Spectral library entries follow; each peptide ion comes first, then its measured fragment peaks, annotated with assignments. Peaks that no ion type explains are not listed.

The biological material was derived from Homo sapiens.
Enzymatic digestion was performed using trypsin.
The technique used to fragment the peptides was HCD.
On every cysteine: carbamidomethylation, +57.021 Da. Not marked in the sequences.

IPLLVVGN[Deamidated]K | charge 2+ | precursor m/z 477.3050
m=420.763;h=999 [y8^2]
m=630.383;h=772 [y6]
m=183.150;h=659 [a2]
m=211.144;h=569 [b2]
m=743.468;h=532 [y7]
m=840.520;h=510 [y8]
m=517.299;h=318 [y5]
m=418.230;h=270 [y4]
m=147.113;h=255 [y1]
m=129.103;h=219 [y1-18]
m=324.229;h=217 [b3]
m=199.181;h=214 [int. LL-28]
m=319.162;h=187 [y3]
m=227.176;h=183 [int. LL]
m=423.297;h=132 [int. PLLV]
m=130.087;h=118 [y1-17]
m=522.366;h=56 [int. PLLVV]
m=262.140;h=52 [y2]
m=326.244;h=46 [int. LLV]
Chance of being right: 99%

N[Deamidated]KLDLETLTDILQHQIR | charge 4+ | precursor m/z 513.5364
m=562.314;h=999 [y9^2]
m=102.055;h=533 [imm E]
m=553.320;h=505 [y4]
m=511.791;h=429 [y8^2]
m=681.379;h=414 [y5]
m=585.326;h=370 [b5]
m=794.461;h=362 [y6]
m=472.238;h=351 [b4]
m=454.278;h=310 [y7^2]
m=669.380;h=304 [y11^2]
m=618.855;h=269 [y10^2]
m=330.166;h=191 [int. LTD]
m=815.412;h=187 [b7]
m=342.200;h=177 [int. LDL]
m=175.119;h=175 [y1]
m=714.365;h=174 [b6]
m=416.262;h=172 [y3]
m=797.397;h=162 [b7-18]
m=397.733;h=159 [y6^2]
m=509.281;h=154 [prec-17^4]
m=110.072;h=135 [imm H]
m=101.071;h=132 [imm Q]
Chance of being right: 99%

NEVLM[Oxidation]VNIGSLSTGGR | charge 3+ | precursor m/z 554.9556
m=734.380;h=999 [y8]
m=477.242;h=738 [y5]
m=244.093;h=412 [b2]
m=677.358;h=381 [y7]
m=343.161;h=291 [b3]
m=590.326;h=269 [y6]
m=216.098;h=229 [a2]
m=390.210;h=224 [y4]
m=603.281;h=224 [b5]
m=847.464;h=194 [y9]
m=716.370;h=170 [y8-18]
m=289.162;h=161 [y3]
m=173.129;h=141 [int. SL-28]
m=175.119;h=137 [y1]
m=226.082;h=130 [b2-18]
m=456.245;h=127 [b4]
m=360.195;h=125 [int. VLM[Oxidation]]
m=261.127;h=110 [int. LM[Oxidation]]
m=214.119;h=108 [int. VN]
m=201.124;h=102 [int. SL]
m=102.056;h=98 [imm E]
m=702.349;h=97 [b6]
m=816.393;h=90 [b7]
m=361.154;h=87 [int. M[Oxidation]VN]
m=200.140;h=84 [int. NI-28]
m=961.507;h=78 [y10]
m=158.093;h=74 [y1-17]
m=474.238;h=74 [int. LM[Oxidation]VN]
m=219.117;h=71 [int. M[Oxidation]V-28]
m=272.135;h=69 [y3-17]
m=183.113;h=66 [int. SL-18]
m=213.160;h=53 [int. VL]
m=247.111;h=50 [int. M[Oxidation]V]
m=829.454;h=47 [y9-18]
m=185.165;h=45 [int. VL-28]
m=586.254;h=44 [b5-17]
m=1060.575;h=42 [y11]
m=228.135;h=39 [int. NI]
Chance of being right: 99%